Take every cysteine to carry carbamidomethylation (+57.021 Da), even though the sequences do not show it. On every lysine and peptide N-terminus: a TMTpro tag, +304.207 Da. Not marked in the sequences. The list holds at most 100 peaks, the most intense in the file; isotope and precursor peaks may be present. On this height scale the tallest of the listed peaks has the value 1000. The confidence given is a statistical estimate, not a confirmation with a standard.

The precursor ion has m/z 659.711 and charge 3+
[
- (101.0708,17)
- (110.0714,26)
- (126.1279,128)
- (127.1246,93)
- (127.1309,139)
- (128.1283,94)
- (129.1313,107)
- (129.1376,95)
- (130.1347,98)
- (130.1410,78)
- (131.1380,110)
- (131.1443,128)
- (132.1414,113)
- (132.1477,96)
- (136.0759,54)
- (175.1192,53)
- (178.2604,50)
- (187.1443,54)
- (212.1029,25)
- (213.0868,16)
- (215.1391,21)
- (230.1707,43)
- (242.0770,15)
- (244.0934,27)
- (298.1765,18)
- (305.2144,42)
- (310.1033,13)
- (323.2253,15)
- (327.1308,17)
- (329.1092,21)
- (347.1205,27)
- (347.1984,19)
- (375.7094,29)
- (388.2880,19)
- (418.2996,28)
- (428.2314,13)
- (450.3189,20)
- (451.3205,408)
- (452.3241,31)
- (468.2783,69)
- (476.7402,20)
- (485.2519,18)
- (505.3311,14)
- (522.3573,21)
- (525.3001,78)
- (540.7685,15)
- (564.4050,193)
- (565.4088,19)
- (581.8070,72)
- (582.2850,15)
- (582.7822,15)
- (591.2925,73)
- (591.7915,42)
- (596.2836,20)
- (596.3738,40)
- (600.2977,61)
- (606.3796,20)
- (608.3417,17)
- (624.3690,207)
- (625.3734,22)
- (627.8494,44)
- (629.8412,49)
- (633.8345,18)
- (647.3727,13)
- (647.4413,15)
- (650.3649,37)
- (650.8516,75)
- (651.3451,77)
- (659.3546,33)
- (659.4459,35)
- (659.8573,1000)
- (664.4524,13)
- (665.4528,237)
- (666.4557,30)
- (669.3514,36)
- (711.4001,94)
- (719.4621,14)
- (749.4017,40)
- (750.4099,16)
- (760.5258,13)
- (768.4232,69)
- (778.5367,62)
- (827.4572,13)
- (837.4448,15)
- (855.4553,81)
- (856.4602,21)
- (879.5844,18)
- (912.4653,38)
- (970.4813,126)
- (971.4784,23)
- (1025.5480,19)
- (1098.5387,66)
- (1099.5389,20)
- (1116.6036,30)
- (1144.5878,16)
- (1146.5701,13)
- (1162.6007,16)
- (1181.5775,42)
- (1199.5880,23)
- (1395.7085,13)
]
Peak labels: y1 = 451.3205, y2 = 564.4050, y3 = 665.4528, y4 = 778.5367, y5 = 879.5844, b1 = 468.2783, b2 = 525.3001, b3 = 624.3690, b4 = 711.4001, b5 = 768.4232, b6 = 855.4553, b7 = 970.4813, b8 = 1098.5387, b9 = 1199.5880, y3-H2O = 647.4413, y4-H2O = 760.5258, b6-H2O = 837.4448, b9-H2O = 1181.5775, b11-H2O = 1395.7085, a3 = 596.3738, a6 = 827.4572, int. TL-CO = 187.1443, int. TL = 215.1391, int. DQ = 244.0934, int. SGSD = 347.1205, imm(Q) = 101.0708, imm(Y) = 136.0759, cleaved tag = 305.2144, reporter = 126.1279, reporter = 127.1246, reporter = 127.1309, reporter = 128.1283, reporter = 129.1313, reporter = 129.1376, reporter = 130.1347, reporter = 130.1410, reporter = 131.1380, reporter = 131.1443, reporter = 132.1414, reporter = 132.1477, y1 M+1 = 452.3241, y2 M+1 = 565.4088, b3 M+1 = 625.3734, y3 M+1 = 666.4557, b6 M+1 = 856.4602, b7 M+1 = 971.4784, b8 M+1 = 1099.5389
Matches:
1) YGVSGSDQTLTIK (99%)
Chemical formula: C75[13C]14H147N17[15N]4O28
Protein match: Titin (Ttn, A2ASS6)
Protein positions: 34874-34886
Organism: Mus musculus
Measured neutral mass: 1976.111 Da
Stretches of unproven order: none

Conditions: Sampled organism(s): Mus musculus. Sample details: material: heart. The digestion used trypsin. Mass spectrometer: Orbitrap Fusion Lumos. Fragmentation method: HCD.